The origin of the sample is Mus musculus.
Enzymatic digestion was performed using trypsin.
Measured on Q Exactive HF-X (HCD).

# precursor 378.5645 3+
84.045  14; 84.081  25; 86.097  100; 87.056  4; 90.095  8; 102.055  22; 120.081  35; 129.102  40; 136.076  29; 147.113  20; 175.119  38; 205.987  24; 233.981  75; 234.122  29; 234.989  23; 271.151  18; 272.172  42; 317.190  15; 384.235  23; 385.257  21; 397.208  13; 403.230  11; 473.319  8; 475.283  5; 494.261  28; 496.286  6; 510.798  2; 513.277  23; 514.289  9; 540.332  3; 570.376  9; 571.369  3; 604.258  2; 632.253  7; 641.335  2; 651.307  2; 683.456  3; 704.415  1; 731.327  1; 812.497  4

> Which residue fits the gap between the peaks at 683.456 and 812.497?
The gap is 129.041, which matches glutamate (E), residue mass 129.043.

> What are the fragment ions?
175.12: y1
473.32: y4
570.38: y5
683.46: y6
812.50: y7
475.28: y8++
317.19: y8+++
510.80: y9++
397.21: internal ELPG
84.05: E-H2O immonium
84.08: K-NH3 immonium
86.10: L/I immonium
102.06: E immonium

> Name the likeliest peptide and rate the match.
LAHELPGIKR
Posterior probability: 99%